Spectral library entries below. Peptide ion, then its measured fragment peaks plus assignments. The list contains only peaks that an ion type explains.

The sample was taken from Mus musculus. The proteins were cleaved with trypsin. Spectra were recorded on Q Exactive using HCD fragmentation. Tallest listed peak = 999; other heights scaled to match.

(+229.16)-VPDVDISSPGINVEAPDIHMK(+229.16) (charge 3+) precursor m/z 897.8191
110.072 301 imm H
141.102 53 internal AP-28
155.082 408 internal PG
169.097 50 internal AP
183.113 54 internal IS-18
185.092 101 internal SP
186.124 156 internal NV-28
201.123 95 internal IS
213.087 372 internal PD
214.119 145 internal NV
224.103 52 internal SPG-18
228.134 58 internal IN
229.118 69 internal DI
230.170 999 whole tag
242.114 102 internal SPG
251.150 118 internal IH
268.166 170 internal PGI
269.107 75 internal HM
284.124 96 internal APD
298.140 64 internal EAP
301.244 404 a(1)
312.155 54 internal PDV
322.691 325 y(3)^2
326.171 53 internal PDI
329.239 751 b(1)
343.161 86 internal NVE
376.276 732 y(1)
379.233 123 y(4)^2
382.209 402 internal PGIN
427.182 166 internal PDVD
463.230 72 internal PDIH
481.277 151 internal PGINV
485.273 183 y(6)^2
507.317 999 y(2)
520.792 58 y(7)^2
541.319 452 b(3)
640.387 171 b(4)
644.375 565 y(3)
755.414 837 b(5)
757.463 378 y(4)
868.498 270 b(6)
872.486 66 y(5)
937.520 115 b(7)-18
955.530 198 b(7)
969.539 510 y(6)
1014.568 71 a(8)
1024.552 247 b(8)-18
1040.577 140 y(7)
1042.564 274 b(8)
1151.610 53 y(8)-18
1169.620 99 y(8)
1196.637 97 b(10)
Estimated probability: 99%

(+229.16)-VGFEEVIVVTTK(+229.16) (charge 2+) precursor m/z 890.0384
120.081 91 imm F
213.160 24 internal VI
230.170 999 whole tag
301.244 252 a(1)
329.239 250 b(1)
376.276 236 y(1)
386.260 148 b(2)
477.324 127 y(2)
505.336 77 a(3)
533.330 107 b(3)
578.372 215 y(3)
634.375 59 a(4)
662.372 138 b(4)
677.441 212 y(4)
763.421 65 a(5)
776.509 102 y(5)
791.414 305 b(5)
975.571 31 a(7)
988.655 32 y(7)
1003.568 192 b(7)
1102.635 122 b(8)
1201.701 43 b(9)
1450.837 14 y(11)
Estimated probability: 99%

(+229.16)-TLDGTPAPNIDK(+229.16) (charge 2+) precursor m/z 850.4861
212.103 79 internal PN
230.171 999 whole tag
303.223 127 a(1)
325.187 41 internal PNI
331.218 321 b(1)
359.249 40 y(1)-17
376.276 911 y(1)
416.307 55 a(2)
426.291 41 b(2)-18
440.213 80 internal PNID
444.303 115 b(2)
491.303 175 y(2)
559.329 681 b(3)
604.388 58 y(3)
608.303 20 internal PAPNID
616.351 203 b(4)
689.404 196 a(5)
699.387 56 b(5)-18
717.398 219 b(5)
815.483 310 y(5)
841.483 19 prec-18^2
841.976 45 prec-17^2
857.496 32 a(7)
885.487 97 b(7)
966.553 21 y(7)-17
983.573 252 y(7)
1096.577 17 b(9)
1097.585 20 b(9) iso1
1141.641 58 y(9)
1142.651 64 y(9) iso1
1324.693 30 b(11)
1325.696 39 b(11) iso1
Estimated probability: 99%

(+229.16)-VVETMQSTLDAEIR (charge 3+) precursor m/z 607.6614
101.072 56 imm Q
102.056 114 imm E
158.093 65 y(1)-17
175.119 494 y(1)
187.071 44 internal DA
201.087 58 internal AE
230.171 725 whole tag
271.177 134 y(2)-17
288.203 999 y(2)
301.244 222 a(1)
329.239 573 b(1)
400.312 92 a(2)
428.308 594 b(2)
488.284 565 y(4)
529.355 176 a(3)
557.351 913 b(3)
603.310 331 y(5)
716.394 189 y(6)
817.444 232 y(7)
904.475 115 y(8)
1015.507 171 y(9)-17
Estimated probability: 99%